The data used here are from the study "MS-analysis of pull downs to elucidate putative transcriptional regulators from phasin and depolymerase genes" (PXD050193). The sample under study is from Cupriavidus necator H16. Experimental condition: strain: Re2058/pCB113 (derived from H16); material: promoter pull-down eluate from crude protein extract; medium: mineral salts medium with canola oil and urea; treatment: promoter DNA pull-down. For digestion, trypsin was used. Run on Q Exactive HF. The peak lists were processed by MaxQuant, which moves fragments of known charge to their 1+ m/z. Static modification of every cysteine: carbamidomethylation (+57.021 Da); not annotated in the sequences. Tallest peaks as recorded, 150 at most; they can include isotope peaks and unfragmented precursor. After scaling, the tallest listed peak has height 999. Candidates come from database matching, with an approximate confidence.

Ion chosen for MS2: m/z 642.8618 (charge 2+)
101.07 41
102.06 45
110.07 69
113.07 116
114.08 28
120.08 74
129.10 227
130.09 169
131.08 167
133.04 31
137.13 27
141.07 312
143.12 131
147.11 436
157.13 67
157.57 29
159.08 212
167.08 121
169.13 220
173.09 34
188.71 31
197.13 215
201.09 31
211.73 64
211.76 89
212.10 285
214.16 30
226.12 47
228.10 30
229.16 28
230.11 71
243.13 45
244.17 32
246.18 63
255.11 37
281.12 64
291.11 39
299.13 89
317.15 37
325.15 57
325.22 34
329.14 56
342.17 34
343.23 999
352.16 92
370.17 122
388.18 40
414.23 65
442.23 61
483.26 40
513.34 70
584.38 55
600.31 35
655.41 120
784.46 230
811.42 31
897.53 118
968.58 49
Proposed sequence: GTASAIEAAGIPVK (99%)
Formula: C56H97N15O19; Calculated monoisotopic mass: 1283.7085 Da; Error: +0.4 ppm; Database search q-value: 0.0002; Protein match: Carbamoyl phosphate synthase large chain (carB2, Q0K8Y0); Residues: 984-997; Protein's organism: Cupriavidus necator; Neutral mass: 1283.709 Da; Residues the ladder does not order: G1-T2, G10-I11
Ion assignments: immonium E at 102.06; y1-H2O at 129.10; y1-NH3 at 130.09; a2 at 131.08; b2-H2O at 141.07; y1 at 147.11; b2 at 159.08; PV-CO internal at 169.13; TA internal at 173.09; PV internal at 197.13; EA internal at 201.09; b3-H2O at 212.10; y2-NH3 at 229.16; b3 at 230.11; IE internal at 243.13; y2 at 246.18; b4-H2O at 299.13; b4 at 317.15; y3-H2O at 325.22; EAAG internal at 329.14; y3 at 343.23; b5-H2O at 370.17; b5 at 388.18; y5 at 513.34; y6 at 584.38; y7 at 655.41; y8 at 784.46; y9 at 897.53; y10 at 968.58